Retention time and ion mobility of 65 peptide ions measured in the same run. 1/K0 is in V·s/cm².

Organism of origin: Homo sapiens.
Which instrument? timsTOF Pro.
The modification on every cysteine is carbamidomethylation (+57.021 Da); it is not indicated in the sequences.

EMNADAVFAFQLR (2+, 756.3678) RT 79.4 min; 1/K0 = 1.038
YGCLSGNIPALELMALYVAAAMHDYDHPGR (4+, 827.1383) RT 109.5 min; 1/K0 = 0.995
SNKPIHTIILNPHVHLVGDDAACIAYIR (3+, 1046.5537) RT 62.5 min; 1/K0 = 1.111
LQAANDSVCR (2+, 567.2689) RT 20.8 min; 1/K0 = 0.875
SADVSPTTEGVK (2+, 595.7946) RT 25.3 min; 1/K0 = 0.899
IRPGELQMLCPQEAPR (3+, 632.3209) RT 51.8 min; 1/K0 = 0.865
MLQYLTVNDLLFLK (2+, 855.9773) RT 102.4 min; 1/K0 = 1.144
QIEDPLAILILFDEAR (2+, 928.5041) RT 110.2 min; 1/K0 = 1.131
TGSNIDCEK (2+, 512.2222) RT 4.9 min; 1/K0 = 0.830
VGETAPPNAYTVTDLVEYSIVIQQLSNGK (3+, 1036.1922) RT 104.8 min; 1/K0 = 1.192
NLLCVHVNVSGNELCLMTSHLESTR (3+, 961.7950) RT 76.6 min; 1/K0 = 1.127
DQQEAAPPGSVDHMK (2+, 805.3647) RT 27.2 min; 1/K0 = 1.059
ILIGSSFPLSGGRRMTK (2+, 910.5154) RT 50.9 min; 1/K0 = 1.220
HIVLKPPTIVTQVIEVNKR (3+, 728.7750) RT 62.0 min; 1/K0 = 1.012
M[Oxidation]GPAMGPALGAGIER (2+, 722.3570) RT 49.3 min; 1/K0 = 1.012
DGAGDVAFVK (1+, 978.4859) RT 40.3 min; 1/K0 = 1.107
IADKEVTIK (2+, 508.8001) RT 22.3 min; 1/K0 = 0.837
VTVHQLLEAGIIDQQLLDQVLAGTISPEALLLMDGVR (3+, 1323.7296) RT 114.4 min; 1/K0 = 1.228
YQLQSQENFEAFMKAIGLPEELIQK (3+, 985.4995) RT 104.0 min; 1/K0 = 1.054
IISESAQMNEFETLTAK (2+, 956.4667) RT 65.6 min; 1/K0 = 1.183
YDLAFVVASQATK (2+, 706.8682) RT 67.4 min; 1/K0 = 1.004
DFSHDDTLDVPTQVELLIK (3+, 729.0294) RT 89.4 min; 1/K0 = 0.917
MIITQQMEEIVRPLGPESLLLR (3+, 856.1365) RT 98.0 min; 1/K0 = 1.021
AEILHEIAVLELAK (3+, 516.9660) RT 76.7 min; 1/K0 = 0.807
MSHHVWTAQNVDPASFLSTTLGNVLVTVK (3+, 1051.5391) RT 101.2 min; 1/K0 = 1.143
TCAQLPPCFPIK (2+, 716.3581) RT 60.4 min; 1/K0 = 1.015
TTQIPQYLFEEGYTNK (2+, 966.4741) RT 67.9 min; 1/K0 = 1.167
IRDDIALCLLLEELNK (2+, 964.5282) RT 97.4 min; 1/K0 = 1.174
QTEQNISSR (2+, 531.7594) RT 6.1 min; 1/K0 = 0.858
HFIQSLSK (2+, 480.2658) RT 25.3 min; 1/K0 = 0.863
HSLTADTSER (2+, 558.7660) RT 13.7 min; 1/K0 = 0.899
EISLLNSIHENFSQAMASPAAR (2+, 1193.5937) RT 78.4 min; 1/K0 = 1.311
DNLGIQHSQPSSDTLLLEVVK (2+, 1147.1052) RT 73.8 min; 1/K0 = 1.287
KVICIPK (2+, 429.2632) RT 23.9 min; 1/K0 = 0.787
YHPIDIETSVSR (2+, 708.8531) RT 41.0 min; 1/K0 = 0.997
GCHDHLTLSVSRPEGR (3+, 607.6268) RT 27.2 min; 1/K0 = 0.886
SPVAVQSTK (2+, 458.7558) RT 15.8 min; 1/K0 = 0.812
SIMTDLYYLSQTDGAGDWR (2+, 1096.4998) RT 94.9 min; 1/K0 = 1.226
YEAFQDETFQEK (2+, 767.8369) RT 45.6 min; 1/K0 = 1.025
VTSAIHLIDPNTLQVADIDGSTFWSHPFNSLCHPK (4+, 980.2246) RT 92.0 min; 1/K0 = 1.144
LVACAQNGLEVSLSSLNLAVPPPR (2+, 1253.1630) RT 91.6 min; 1/K0 = 1.328
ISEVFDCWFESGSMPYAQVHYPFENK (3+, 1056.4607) RT 93.8 min; 1/K0 = 1.043
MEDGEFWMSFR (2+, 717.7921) RT 77.2 min; 1/K0 = 0.995
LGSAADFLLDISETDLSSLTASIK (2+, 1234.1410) RT 111.4 min; 1/K0 = 1.291
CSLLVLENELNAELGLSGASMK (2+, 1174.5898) RT 101.9 min; 1/K0 = 1.304
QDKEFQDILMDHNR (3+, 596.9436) RT 45.3 min; 1/K0 = 0.872
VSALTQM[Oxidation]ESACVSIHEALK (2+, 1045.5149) RT 50.1 min; 1/K0 = 1.321
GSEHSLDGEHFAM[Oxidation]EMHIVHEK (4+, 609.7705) RT 40.3 min; 1/K0 = 0.874
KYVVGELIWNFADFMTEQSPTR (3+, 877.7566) RT 104.2 min; 1/K0 = 0.980
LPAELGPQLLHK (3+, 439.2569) RT 52.9 min; 1/K0 = 0.778
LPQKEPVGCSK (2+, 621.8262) RT 17.1 min; 1/K0 = 0.933
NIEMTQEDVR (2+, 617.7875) RT 33.3 min; 1/K0 = 0.924
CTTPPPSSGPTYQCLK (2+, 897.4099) RT 36.6 min; 1/K0 = 1.094
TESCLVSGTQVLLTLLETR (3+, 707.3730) RT 106.6 min; 1/K0 = 0.966
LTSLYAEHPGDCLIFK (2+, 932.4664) RT 62.9 min; 1/K0 = 1.216
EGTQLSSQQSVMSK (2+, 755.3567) RT 30.2 min; 1/K0 = 1.015
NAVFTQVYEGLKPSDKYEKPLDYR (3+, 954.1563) RT 60.9 min; 1/K0 = 1.092
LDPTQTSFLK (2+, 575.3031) RT 51.4 min; 1/K0 = 0.902
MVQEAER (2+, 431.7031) RT 9.4 min; 1/K0 = 0.777
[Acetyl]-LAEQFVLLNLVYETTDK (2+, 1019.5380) RT 110.1 min; 1/K0 = 1.262
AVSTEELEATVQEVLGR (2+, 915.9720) RT 94.7 min; 1/K0 = 1.132
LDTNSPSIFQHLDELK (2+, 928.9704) RT 69.1 min; 1/K0 = 1.172
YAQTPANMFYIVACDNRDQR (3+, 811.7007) RT 68.8 min; 1/K0 = 1.027
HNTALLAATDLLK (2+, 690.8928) RT 61.1 min; 1/K0 = 1.024
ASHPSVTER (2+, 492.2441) RT 1.6 min; 1/K0 = 0.827